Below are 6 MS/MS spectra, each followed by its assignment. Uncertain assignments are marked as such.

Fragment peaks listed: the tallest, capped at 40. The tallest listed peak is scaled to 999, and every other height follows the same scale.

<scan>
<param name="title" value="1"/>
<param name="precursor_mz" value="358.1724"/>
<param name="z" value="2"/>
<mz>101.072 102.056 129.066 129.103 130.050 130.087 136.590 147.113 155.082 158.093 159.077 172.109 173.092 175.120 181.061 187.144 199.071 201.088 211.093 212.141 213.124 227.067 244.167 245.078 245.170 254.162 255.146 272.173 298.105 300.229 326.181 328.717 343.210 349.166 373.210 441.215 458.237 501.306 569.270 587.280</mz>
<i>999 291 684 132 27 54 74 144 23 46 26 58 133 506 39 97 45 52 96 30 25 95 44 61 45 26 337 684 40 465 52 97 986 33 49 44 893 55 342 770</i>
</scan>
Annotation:
- 175.120: y1
- 272.173: y2
- 343.210: y3
- 458.237: y4
- 587.280: y5
- 129.066: b2
- 158.093: y1-NH3
- 254.162: y2-H2O
- 255.146: y2-NH3
- 326.181: y3-NH3
- 441.215: y4-NH3
- 569.270: y5-H2O
- 101.072: a2
- 349.166: prec-H2O++
- 173.092: AE-CO internal
- 201.088: AE internal
- 227.067: ED-H2O internal
- 245.078: ED internal
- 102.056: immonium E
Best match: GAEDAPR - probable
Mods: none
Mass error: +0.8 ppm
Explained intensity: 81%

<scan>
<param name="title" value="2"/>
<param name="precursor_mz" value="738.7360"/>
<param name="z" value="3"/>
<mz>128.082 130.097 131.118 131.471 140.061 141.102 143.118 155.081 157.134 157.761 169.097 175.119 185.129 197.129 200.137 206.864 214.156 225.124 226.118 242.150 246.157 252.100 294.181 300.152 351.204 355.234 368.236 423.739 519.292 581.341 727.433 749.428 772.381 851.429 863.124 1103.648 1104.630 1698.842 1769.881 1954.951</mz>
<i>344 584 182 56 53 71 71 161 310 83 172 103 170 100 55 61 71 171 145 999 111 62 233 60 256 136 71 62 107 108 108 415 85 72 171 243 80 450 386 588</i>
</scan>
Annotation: -
Best match: none found

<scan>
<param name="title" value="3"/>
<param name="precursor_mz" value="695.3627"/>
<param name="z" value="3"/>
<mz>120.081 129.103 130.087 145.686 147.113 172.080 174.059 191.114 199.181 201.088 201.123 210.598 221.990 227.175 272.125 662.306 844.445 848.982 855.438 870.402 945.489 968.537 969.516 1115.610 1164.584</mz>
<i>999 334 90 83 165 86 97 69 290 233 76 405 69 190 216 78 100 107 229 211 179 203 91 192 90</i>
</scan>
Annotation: -
Best match: unassigned

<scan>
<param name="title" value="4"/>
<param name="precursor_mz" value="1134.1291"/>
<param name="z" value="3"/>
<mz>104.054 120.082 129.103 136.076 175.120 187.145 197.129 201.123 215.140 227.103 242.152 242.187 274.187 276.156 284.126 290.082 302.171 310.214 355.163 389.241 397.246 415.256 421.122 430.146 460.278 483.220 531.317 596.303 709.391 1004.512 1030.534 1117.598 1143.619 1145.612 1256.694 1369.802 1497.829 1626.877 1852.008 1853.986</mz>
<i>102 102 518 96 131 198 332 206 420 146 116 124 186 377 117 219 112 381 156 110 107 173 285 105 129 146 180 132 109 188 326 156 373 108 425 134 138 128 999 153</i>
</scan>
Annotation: -
Best match: no reliable match

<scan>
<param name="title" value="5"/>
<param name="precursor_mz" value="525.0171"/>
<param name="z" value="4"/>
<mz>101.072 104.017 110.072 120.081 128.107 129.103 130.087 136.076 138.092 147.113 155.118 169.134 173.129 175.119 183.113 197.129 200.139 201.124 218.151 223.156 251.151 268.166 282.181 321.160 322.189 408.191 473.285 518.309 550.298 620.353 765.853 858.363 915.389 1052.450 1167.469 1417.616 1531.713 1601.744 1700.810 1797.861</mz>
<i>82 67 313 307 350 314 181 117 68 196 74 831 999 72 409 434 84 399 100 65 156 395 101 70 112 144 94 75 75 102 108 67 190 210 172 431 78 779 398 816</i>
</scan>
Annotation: -
Best match: unassigned

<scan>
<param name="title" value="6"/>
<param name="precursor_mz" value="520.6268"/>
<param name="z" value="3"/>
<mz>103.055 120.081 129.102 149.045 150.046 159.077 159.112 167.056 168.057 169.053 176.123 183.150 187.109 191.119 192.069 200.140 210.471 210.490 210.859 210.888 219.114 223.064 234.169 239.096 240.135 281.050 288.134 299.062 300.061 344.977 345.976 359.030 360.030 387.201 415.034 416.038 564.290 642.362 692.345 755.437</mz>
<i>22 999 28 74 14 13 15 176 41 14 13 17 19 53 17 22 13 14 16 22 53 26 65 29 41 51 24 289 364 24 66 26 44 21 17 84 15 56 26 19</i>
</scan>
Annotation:
- 564.290: y4
- 692.345: y5
- 642.362: b6
- 755.437: b7
- 120.081: immonium F
Best match: LRSVGELLQNQFR - possible

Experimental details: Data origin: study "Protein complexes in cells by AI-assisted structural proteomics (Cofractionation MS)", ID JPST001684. This sample is of Bacillus subtilis subsp. subtilis str. 168 origin. Protein cleavage by trypsin. Note that the instrument was Q Exactive.